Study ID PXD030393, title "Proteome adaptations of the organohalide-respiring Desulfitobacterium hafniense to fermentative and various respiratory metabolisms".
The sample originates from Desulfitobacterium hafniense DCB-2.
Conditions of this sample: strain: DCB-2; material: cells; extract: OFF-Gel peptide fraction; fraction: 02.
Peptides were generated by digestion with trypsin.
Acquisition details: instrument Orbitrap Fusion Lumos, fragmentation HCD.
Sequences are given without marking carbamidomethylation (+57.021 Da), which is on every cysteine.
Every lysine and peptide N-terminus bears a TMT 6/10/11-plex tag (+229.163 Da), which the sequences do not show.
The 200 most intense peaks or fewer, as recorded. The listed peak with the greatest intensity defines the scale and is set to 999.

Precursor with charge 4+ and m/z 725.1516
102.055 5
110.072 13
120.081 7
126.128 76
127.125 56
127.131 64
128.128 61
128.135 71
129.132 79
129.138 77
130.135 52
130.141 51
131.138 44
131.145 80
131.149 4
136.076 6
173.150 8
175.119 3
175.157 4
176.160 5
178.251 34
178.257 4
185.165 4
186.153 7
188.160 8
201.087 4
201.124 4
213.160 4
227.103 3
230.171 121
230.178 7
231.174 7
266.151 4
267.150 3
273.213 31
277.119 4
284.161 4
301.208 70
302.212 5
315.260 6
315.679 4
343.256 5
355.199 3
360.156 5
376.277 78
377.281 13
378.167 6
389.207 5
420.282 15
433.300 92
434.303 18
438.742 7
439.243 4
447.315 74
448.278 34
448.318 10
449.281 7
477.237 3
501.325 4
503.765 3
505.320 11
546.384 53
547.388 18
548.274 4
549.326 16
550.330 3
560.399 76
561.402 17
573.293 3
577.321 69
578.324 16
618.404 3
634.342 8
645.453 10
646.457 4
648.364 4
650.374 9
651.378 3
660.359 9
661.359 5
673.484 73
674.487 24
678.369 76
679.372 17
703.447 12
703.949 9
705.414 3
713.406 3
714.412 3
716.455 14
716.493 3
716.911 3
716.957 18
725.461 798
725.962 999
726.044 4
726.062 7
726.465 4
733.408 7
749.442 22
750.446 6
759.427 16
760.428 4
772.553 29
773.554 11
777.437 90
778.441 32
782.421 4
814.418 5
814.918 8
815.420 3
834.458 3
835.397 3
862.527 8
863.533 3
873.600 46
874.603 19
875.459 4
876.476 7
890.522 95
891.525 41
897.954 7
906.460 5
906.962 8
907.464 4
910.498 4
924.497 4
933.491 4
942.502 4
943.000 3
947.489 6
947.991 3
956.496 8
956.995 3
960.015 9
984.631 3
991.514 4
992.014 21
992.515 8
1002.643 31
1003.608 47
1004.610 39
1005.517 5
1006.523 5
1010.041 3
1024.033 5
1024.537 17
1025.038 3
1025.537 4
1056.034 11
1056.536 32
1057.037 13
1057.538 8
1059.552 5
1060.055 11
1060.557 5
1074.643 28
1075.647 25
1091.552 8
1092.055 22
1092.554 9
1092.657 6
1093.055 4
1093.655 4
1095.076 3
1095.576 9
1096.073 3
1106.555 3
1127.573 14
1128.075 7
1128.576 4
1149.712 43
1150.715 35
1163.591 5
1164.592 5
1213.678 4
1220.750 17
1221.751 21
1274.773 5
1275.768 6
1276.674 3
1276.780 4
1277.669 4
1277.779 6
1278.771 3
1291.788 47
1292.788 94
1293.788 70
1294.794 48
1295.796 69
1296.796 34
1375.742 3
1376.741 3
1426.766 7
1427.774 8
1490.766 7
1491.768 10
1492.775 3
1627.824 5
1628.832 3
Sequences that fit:
  IGTM[Oxidation]EVESALVDHPSVAEAAVIGK [0.99]
Molecular formula: C121[13C]8H215N29[15N]2O41S
Calculated monoisotopic mass: 2896.5622 Da
Explained intensity: 24%
Bonds covered: 18 of 23
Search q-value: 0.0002
Protein match: Acetyl-coenzyme A synthetase (acsA, B8FTY5)
Position in protein: 525-548
Taxon: Desulfitobacterium hafniense
Observed mass: 2896.577 Da
Order not fixed by the main ion series: G2-T3, E5-V6, S8-A9, P14-S15, V16-A17
Peak identities: imm(E) (102.055) | imm(H) (110.072) | reporter (126.128) | reporter (127.125) | reporter (127.131) | reporter (128.128) | reporter (128.135) | reporter (129.132) | reporter (129.138) | reporter (130.135) | reporter (130.141) | reporter (131.138) | reporter (131.145) | reporter (131.149) | intact tag (230.171) | intact tag+i (231.174) | a1 (315.260) | b1 (343.256) | y1 (376.277) | y1+i (377.281) | y2 (433.300) | y2+i (434.303) | b3 (501.325) | y3 (546.384) | y3+i (547.388) | y4 (645.453) | y4+i (646.457) | b4 (648.364) | b5-CH4SO (713.406) | y5 (716.493) | b13^2 (814.418) | b13^2+i (814.918) | b13^2+2i (815.420) | b6 (876.476) | b15^2 (906.460) | b15^2+i (906.962) | b15^2+2i (907.464) | b17^2 (991.514) | b7 (1005.517) | b7+i (1006.523) | b18^2 (1056.034) | b19^2 (1091.552) | b9 (1163.591) | b9+i (1164.592) | b10 (1276.674) | b10+i (1277.669) | b11 (1375.742) | b11+i (1376.741) | b12-CH4SO (1426.766) | b12-CH4SO+i (1427.774) | b12 (1490.766) | b12+i (1491.768) | b12+2i (1492.775) | b13 (1627.824) | b13+i (1628.832)
Apparently also in the isolation window: AFETVILAK (2+), giving y2 (447.315) | b2 (448.278) | y3 (560.399) | b3 (577.321) | y4 (673.484) | b4 (678.369) | y5 (772.553) | b5 (777.437) | y6 (873.600) | b6 (890.522) | y7 (1002.643) | b7 (1003.608) | b8 (1074.643) | y8 (1149.712)